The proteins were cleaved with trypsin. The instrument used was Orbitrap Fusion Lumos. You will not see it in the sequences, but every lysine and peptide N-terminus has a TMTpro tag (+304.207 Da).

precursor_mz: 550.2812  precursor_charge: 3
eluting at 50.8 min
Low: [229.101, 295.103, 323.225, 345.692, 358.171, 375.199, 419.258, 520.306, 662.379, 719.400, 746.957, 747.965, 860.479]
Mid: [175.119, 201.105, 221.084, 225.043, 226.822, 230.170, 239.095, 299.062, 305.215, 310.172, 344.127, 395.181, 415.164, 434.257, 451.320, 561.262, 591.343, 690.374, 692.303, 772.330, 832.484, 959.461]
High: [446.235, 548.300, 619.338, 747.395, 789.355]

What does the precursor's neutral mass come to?
The neutral mass is 1647.822 Da, from (m/z − 1.00728) × 3.

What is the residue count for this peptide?
The peptide has 13 residues.

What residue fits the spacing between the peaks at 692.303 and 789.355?
Gap of 97.052 observed, consistent with residue mass 97.053 for proline (P).

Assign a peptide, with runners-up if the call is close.
ENAAGIPMDAAER
Reliability: near certain
Lower-ranked matches: -

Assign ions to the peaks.
175.12  y1
201.11  int. PM-CO
229.10  int. PM
305.22  whole tag
344.13  int. PMD
358.17  y3-NH3
375.20  y3
395.18  y7^2
415.16  int. PMDA
434.26  b1
446.24  y4
520.31  a2
548.30  b2
561.26  y5
591.34  a3
619.34  b3
662.38  a4
690.37  b4
692.30  y6
719.40  a5
747.40  b5
772.33  y7-NH3
789.36  y7
832.48  a6
860.48  b6
959.46  y9

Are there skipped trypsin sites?
Missed cleavages: none.

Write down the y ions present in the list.
y1, y3, y4, y5, y6, y7 and y9.

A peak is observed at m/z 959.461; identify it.
It is y9 at m/z 959.461: the last 9 residues (GIPMDAAER), charge 1+.

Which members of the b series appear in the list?
b1, b2, b3, b4, b5 and b6.